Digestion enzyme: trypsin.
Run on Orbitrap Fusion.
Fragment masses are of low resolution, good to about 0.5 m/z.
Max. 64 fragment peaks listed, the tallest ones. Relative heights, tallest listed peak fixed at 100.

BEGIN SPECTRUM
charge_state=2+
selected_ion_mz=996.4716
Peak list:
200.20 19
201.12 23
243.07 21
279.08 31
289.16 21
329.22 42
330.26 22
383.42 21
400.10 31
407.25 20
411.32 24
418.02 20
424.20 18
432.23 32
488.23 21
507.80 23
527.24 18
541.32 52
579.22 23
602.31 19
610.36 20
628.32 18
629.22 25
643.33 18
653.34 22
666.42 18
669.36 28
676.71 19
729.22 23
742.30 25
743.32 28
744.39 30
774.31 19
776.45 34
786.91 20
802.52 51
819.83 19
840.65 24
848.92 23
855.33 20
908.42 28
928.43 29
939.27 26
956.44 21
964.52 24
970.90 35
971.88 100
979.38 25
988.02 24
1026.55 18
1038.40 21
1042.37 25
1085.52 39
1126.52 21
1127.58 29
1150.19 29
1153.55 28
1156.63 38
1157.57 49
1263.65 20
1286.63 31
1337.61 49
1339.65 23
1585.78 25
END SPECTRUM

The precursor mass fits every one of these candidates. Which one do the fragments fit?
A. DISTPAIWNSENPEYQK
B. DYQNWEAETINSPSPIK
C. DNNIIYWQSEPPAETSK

Option: B; peptide: DYQNWEAETINSPSPIK. A count of matched b and y ions gives 2 for A, 13 for B and 3 for C.

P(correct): 0.99
Marked peaks:
243.07 y2-NH3
279.08 b2
407.25 b3
541.32 y5
610.36 y6-H2O
628.32 y6
643.33 y12++
742.30 y7
855.33 y8
956.44 y9
1085.52 y10
1156.63 y11
1585.78 y14